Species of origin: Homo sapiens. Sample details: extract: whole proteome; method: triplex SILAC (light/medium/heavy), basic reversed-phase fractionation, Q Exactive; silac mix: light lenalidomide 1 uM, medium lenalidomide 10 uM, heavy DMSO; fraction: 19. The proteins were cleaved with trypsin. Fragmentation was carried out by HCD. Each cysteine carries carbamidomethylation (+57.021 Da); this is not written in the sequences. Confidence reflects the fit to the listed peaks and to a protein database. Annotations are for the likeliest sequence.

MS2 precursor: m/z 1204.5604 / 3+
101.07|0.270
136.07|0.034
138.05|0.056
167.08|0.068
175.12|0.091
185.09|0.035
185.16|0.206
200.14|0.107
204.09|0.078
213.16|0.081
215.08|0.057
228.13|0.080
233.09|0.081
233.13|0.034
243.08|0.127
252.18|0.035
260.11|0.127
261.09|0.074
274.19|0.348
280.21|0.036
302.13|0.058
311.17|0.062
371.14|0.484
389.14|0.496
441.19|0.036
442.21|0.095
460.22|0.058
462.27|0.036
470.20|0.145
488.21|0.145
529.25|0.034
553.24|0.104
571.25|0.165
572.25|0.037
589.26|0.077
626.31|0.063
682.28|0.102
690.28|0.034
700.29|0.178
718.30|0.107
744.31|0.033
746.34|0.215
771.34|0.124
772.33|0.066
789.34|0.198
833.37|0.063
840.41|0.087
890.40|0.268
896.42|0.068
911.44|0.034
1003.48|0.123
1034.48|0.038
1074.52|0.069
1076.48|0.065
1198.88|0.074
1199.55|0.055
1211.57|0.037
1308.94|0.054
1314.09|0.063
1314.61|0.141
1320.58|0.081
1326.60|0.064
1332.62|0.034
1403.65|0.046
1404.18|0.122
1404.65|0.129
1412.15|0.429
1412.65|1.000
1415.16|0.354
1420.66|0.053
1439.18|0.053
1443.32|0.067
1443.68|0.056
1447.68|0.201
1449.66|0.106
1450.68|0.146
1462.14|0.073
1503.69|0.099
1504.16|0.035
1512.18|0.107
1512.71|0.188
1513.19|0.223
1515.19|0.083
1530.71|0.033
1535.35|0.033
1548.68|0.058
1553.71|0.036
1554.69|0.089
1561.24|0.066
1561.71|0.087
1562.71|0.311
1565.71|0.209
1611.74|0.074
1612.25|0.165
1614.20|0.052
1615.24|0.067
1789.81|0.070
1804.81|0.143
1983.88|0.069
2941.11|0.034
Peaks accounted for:
  101.07 immonium Q
  167.08 int. SP-H2O
  175.12 y1
  185.09 int. SP
  200.14 int. QV-CO
  228.13 int. QV
  233.09 a2
  243.08 b2-H2O
  260.11 int. MQ
  261.09 b2
  274.19 y2
  302.13 int. TEA
  371.14 b3-H2O
  389.14 b3
  460.22 a4
  470.20 b4-H2O
  488.21 b4
  529.25 y10-NH3 2+
  571.25 b5-H2O
  572.25 b5-NH3
  589.26 b5
  626.31 int. PVTQEA
  700.29 b6-H2O
  718.30 b6
  746.34 y6
  771.34 b7-H2O
  772.33 b7-NH3
  789.34 b7
  833.37 y7
  890.40 y8
  1003.48 y9
  1074.52 y10
  1198.88 parent-NH3 3+
  1199.55 y23 2+
  1314.09 y25 2+
  1320.58 y12
  1326.60 b12-NH3
  1403.65 y27-NH3 2+
  1412.15 y27 2+
  1412.65 y27 2+ isotope
  1439.18 y28-NH3 2+
  1447.68 y28 2+
  1503.69 y29-NH3 2+
  1512.18 y29 2+
  1530.71 y14-H2O
  1548.68 y14
  1553.71 y30-H2O 2+
  1562.71 y30 2+
  1612.25 b31 2+
  1789.81 y17
  1804.81 b17-H2O
  1983.88 y19
Top hit: EMQVTEAPVTQEAVN(+0.98)GHGALEVDMALGSPEMDVR - 95%
Modified residues: deamidation on N15
Chemical formula: C150H243N41O56S3
Monoisotopic mass: 3610.6589 Da
Error: +0.1 ppm
Observed mass: 3610.659 Da